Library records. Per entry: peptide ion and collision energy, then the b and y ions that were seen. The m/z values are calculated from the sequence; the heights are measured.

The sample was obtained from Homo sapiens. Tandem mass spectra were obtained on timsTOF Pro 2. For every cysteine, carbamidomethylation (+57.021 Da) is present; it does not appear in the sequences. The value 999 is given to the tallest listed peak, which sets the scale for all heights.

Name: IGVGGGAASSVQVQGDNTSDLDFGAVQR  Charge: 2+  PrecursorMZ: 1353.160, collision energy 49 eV
[303.178]=999 y2
[402.246]=324 y3
[473.283]=472 y4
[512.283]=891 b7
[530.305]=364 y5
[583.320]=310 b8
[670.352]=419 b9
[677.373]=135 y6
[757.384]=675 b10
[792.400]=567 y7
[856.452]=135 b11
[905.484]=432 y8
[984.511]=580 b12
[1083.579]=324 b13
[1107.543]=149 y10
[1211.638]=149 b14
[1383.686]=283 b16
[1622.740]=270 y15

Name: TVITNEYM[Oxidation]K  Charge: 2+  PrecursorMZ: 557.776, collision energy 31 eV
[201.123]=453 b2
[294.148]=583 y2
[314.207]=407 b3
[415.255]=564 b4
[457.212]=999 y3
[529.298]=204 b5
[586.254]=259 y4
[700.297]=92 y5
[801.345]=305 y6
[914.429]=555 y7
[1013.497]=240 y8

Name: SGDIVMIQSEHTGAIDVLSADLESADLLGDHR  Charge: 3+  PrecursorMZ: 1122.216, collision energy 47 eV
[260.088]=128 b3
[312.178]=448 y2
[373.172]=269 b4
[472.240]=756 b5
[484.226]=640 y4
[556.770]=615 y10++
[597.310]=884 y5
[603.281]=474 b6
[613.312]=999 y11++
[710.394]=256 y6
[713.835]=154 b14++
[716.365]=615 b7
[749.860]=679 y14++
[806.402]=512 y15++
[825.421]=128 y7
[827.891]=577 b16++
[855.936]=717 y16++
[877.425]=320 b17++
[896.458]=807 y8
[913.450]=730 y17++
[933.967]=128 b18++
[977.483]=692 b19++
[983.490]=640 y9
[1005.511]=563 y19++
[1034.021]=269 y20++
[1070.515]=743 b21++
[1112.533]=538 y10
[1298.604]=333 b12
[1325.141]=435 y25++
[1340.644]=128 y12
[1381.683]=640 y26++

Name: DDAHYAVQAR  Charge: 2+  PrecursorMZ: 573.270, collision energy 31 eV
[231.061]=28 b2
[246.156]=53 y2
[302.098]=65 b3
[374.215]=147 y3
[439.157]=349 b4
[473.283]=160 y4
[544.320]=404 y5
[602.221]=137 b5
[673.258]=67 b6
[707.383]=999 y6
[772.326]=73 b7
[844.442]=79 y7
[900.385]=63 b8
[915.480]=58 y8
[971.422]=46 b9

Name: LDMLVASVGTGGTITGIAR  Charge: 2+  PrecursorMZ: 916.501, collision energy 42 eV
[229.118]=349 b2
[246.156]=152 y2
[359.240]=73 y3
[360.159]=999 b3
[416.262]=131 y4
[473.243]=640 b4
[517.309]=234 y5
[572.311]=811 b5
[630.393]=243 y6
[643.348]=580 b6
[730.380]=370 b7
[731.441]=30 y7
[788.462]=337 y8
[829.449]=213 b8
[845.484]=349 y9
[886.470]=67 b9
[946.532]=304 y10
[987.518]=36 b10
[1003.553]=799 y11
[1102.621]=228 y12
[1189.654]=185 y13
[1202.609]=73 b13
[1260.691]=210 y14
[1359.759]=61 y15

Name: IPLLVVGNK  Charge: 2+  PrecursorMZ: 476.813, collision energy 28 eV
[211.144]=218 b2
[261.156]=126 y2
[318.177]=121 y3
[324.228]=494 b3
[417.246]=327 y4
[437.312]=218 b4
[516.314]=448 y5
[536.381]=161 b5
[629.398]=999 y6
[742.482]=522 y7
[839.535]=442 y8

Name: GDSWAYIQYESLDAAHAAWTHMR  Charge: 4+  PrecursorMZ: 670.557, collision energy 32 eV
[260.088]=377 b3
[401.195]=357 y6++
[443.218]=550 y3
[505.243]=775 y8++
[517.204]=357 b5
[540.761]=367 y9++
[544.266]=489 y4
[576.280]=550 y10++
[633.793]=550 y11++
[680.267]=245 b6
[690.336]=500 y12++
[730.345]=102 y5
[733.852]=469 y13++
[793.352]=102 b7
[798.373]=367 y14++
[801.382]=296 y6
[872.420]=153 y7
[879.904]=999 y15++
[921.410]=112 b8
[943.934]=143 y16++
[1000.476]=581 y17++
[1009.478]=235 y8
[1082.007]=469 y18++

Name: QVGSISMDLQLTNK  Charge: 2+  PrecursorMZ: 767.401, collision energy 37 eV
[228.134]=313 b2
[261.156]=421 y2
[285.156]=554 b3
[362.203]=493 y3
[372.188]=541 b4
[475.287]=999 y4
[485.272]=505 b5
[572.304]=156 b6
[603.346]=782 y5
[703.344]=313 b7
[716.430]=397 y6
[818.371]=301 b8
[831.457]=313 y7
[962.498]=277 y8
[1049.530]=674 y9
[1162.614]=409 y10
[1306.667]=409 y12